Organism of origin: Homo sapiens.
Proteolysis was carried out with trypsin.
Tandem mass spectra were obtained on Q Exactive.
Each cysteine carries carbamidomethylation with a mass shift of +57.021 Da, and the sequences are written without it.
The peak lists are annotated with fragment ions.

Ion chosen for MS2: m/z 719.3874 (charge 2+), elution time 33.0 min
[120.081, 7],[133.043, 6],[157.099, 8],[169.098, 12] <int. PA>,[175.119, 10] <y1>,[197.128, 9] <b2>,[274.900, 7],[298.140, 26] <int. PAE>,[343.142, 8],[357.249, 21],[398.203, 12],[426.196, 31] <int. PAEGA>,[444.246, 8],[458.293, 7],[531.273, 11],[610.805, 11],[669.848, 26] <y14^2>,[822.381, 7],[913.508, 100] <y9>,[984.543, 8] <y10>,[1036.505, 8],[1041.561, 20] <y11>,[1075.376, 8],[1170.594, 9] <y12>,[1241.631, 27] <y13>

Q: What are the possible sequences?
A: VPAEGAPTAAVAEVR [firm]